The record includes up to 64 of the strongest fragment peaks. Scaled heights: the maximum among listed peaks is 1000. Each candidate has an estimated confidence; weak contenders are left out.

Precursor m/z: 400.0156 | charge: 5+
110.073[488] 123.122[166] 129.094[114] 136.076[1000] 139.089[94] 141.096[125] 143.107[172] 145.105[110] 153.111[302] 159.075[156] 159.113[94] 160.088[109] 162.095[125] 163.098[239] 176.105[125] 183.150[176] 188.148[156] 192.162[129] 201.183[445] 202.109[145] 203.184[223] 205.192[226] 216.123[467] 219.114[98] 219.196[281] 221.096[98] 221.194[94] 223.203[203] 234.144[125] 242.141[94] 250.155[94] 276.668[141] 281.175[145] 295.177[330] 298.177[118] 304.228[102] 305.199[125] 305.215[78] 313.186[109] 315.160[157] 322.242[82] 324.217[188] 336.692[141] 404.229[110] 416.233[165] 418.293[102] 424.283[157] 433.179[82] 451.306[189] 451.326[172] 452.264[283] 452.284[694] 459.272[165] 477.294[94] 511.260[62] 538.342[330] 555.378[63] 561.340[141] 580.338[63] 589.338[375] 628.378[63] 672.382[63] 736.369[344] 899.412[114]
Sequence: [iTRAQ8plex]-FHM[Oxidation]YEGYPLSK[iTRAQ8plex]
How sure: 90%
Not ruled out: none
Modified residues: an iTRAQ 8-plex tag on the N-terminus, oxidation on M3 and an iTRAQ 8-plex tag on K11
Elemental formula: C79[13C]14H138N20[15N]2O24S
Theoretical neutral mass: 1995.0385 Da
Precursor error: +1.5 ppm
Intensity explained: 36%
Bonds covered: 5 of 10
Residues the ladder does not order: Y4-L9
Labelled peaks:
110.073[488][imm H] 123.122[166][?] 129.094[114][?] 136.076[1000][imm Y] 139.089[94][?] 141.096[125][?] 143.107[172][?] 145.105[110][?] 153.111[302][?] 159.075[156][?] 159.113[94][?] 160.088[109][?] 162.095[125][?] 163.098[239][?] 176.105[125][?] 183.150[176][?] 188.148[156][?] 192.162[129][?] 201.183[445][?] 202.109[145][?] 203.184[223][?] 205.192[226][?] 216.123[467][?] 219.114[98][?] 219.196[281][?] 221.096[98][?] 221.194[94][?] 223.203[203][?] 234.144[125][?] 242.141[94][?] 250.155[94][?] 276.668[141][?] 281.175[145][?] 295.177[330][b2^2] 298.177[118][int. PLS] 304.228[102][?] 305.199[125][?] 305.215[78][cleaved tag] 313.186[109][?] 315.160[157][?] 322.242[82][?] 324.217[188][?] 336.692[141][?] 404.229[110][?] 416.233[165][?] 418.293[102][?] 424.283[157][a1] 433.179[82][?] 451.306[189][?] 451.326[172][y1] 452.264[283][?] 452.284[694][b1] 459.272[165][?] 477.294[94][?] 511.260[62][?] 538.342[330][y2] 555.378[63][?] 561.340[141][a2] 580.338[63][?] 589.338[375][b2] 628.378[63][?] 672.382[63][b3-64] 736.369[344][b3] 899.412[114][?]

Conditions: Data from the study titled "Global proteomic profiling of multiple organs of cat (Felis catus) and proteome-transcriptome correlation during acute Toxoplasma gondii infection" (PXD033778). This sample is of Felis catus origin. Conditions of this sample: time: 7 days post-infection. Enzyme used for proteolysis: trypsin. Source instrument: TripleTOF 5600.